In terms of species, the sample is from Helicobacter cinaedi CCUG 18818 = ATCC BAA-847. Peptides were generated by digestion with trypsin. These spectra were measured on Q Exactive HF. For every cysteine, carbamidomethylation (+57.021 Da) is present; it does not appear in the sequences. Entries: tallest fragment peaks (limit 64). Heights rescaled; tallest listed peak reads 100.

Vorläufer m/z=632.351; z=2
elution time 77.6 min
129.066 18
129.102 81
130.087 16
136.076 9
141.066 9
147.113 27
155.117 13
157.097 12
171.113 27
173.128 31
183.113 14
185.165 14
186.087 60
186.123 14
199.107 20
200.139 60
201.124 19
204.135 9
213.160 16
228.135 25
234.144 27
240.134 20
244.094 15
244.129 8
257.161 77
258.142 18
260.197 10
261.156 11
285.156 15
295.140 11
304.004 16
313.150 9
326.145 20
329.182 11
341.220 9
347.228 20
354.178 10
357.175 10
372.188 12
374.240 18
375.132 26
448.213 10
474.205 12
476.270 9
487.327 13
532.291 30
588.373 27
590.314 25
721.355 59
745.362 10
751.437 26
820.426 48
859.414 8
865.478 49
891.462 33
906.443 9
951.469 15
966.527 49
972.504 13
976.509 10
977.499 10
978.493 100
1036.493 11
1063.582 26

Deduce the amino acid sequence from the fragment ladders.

The precursor is at m/z 632.351, its charge is 2+, and its neutral mass is 1262.687 Da.

y ions read from the C-terminal end; the starting point is water plus a proton (19.018):
y1 147.113: +128.095 = K
y2 260.197: +113.084 = L/I
y3 374.240: +114.043 = N
y4 487.327: +113.087 = L/I
y5 588.373: +101.046 = T
y6 751.437: +163.064 = Y
y7 865.478: +114.041 = N
y8 966.527: +101.049 = T
y9 1063.582: +97.055 = P
How far from the last y ion to MH+? 200.11 = a gap that could be L/I + S, or T + V

So far the sequence reads <gap 200.11>PTNYTLNLK, with masses in place of the unread parts. I and L are not distinguished.

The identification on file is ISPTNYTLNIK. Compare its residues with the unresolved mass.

200.11 = IS (calculated 200.116)
Its calculated mass is 1262.687 Da, and the precursor gives 1262.687.

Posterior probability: 99%
Peak annotations: y1-H2O = 129.102, y8 = 966.527, y7 = 865.478, a2 = 173.128, y9^2+ = 532.291, y5 = 588.373, y1 = 147.113, y9 = 1063.582, y6 = 751.437, b2 = 201.124, y3 = 374.240, y1-NH3 = 130.087, b2-H2O = 183.113, y4 = 487.327, PTN-H2O internal = 295.140, TLN internal = 329.182, y2 = 260.197, PTN internal = 313.150, immonium Y = 136.076, LNI internal = 341.220
Likely also present: AGGVSAVMNEISK, 2+, precursor 631.83. Ions: b2 = 129.066, b3 = 186.087, y2 = 234.144, b4 = 285.156, y3 = 347.228, b5 = 372.188, y4 = 476.270, y5 = 590.314, y6 = 721.355, y7 = 820.426, y8 = 891.462, y9 = 978.493